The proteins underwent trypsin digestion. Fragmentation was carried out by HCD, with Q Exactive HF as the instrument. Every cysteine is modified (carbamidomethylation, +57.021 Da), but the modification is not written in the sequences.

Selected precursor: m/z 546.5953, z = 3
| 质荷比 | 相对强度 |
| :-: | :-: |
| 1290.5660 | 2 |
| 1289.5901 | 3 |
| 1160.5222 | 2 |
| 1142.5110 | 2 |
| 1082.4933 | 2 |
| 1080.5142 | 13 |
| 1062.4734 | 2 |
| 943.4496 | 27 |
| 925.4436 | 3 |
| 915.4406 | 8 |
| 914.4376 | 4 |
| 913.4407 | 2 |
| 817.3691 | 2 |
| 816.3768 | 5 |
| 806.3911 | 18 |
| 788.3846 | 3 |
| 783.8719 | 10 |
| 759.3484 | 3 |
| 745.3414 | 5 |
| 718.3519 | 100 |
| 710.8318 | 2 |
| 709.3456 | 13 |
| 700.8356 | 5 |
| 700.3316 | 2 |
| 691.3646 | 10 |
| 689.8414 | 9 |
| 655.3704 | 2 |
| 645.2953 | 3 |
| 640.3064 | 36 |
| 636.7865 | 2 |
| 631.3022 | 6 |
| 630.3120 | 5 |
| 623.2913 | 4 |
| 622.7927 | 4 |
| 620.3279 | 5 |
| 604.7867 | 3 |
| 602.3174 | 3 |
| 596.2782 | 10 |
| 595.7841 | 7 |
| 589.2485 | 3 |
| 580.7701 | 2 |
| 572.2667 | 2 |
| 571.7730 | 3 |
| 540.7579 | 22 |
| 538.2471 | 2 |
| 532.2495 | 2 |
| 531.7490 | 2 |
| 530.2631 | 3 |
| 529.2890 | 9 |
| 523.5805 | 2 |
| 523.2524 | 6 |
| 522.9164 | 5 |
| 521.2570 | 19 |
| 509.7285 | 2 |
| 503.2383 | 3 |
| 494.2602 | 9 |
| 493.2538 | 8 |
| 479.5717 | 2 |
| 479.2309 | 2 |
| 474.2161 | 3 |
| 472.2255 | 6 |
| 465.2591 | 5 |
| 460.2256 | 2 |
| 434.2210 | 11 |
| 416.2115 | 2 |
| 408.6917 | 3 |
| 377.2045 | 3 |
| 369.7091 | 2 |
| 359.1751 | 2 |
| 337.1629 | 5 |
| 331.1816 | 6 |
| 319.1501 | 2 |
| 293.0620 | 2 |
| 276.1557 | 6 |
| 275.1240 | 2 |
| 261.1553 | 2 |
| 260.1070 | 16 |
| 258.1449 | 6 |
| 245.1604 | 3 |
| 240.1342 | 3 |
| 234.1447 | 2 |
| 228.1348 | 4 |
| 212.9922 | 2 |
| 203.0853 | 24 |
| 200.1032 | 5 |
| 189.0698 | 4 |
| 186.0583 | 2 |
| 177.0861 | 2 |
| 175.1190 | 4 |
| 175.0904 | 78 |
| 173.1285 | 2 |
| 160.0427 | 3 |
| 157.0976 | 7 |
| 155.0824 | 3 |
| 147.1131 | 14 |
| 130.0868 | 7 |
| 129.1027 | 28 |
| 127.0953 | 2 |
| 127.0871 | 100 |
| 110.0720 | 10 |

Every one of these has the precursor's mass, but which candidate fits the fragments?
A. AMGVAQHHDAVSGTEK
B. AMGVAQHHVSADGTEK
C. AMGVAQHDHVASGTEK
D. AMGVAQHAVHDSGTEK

AMGVAQHHDAVSGTEK, labeled A. Matched b and y ions per candidate: 22 for A, 19 for B, 20 for C and 18 for D.

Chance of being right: 0.99
Assignments: 110.0720: imm H, 129.1027: y1-18, 130.0868: y1-17, 147.1131: y1, 157.0976: int. GV, 175.0904: a2, 189.0698: int. MG, 200.1032: int. AQ, 203.0853: b2, 228.1348: int. GVA, 258.1449: y2-18, 260.1070: b3, 275.1240: int. HH, 276.1557: y2, 331.1816: a4, 337.1629: int. AQH, 359.1751: b4, 377.2045: y3, 416.2115: y4-18, 434.2210: y4, 472.2255: y9^2+, 474.2161: b9^2+, 509.7285: b10^2+, 521.2570: y5, 522.9164: y15^3+, 523.2524: y15^3+ M+1, 531.7490: y10-18^2+, 532.2495: y10-17^2+, 540.7579: y10^2+, 595.7841: y11-18^2+, 596.2782: y11-17^2+, 602.3174: y6-18, 604.7867: y11^2+, 620.3279: y6, 640.3064: y12^2+, 689.8414: y13^2+, 691.3646: y7, 709.3456: y14-18^2+, 718.3519: y14^2+, 783.8719: y15^2+, 788.3846: y8-18, 806.3911: y8, 925.4436: y9-18, 943.4496: y9, 1080.5142: y10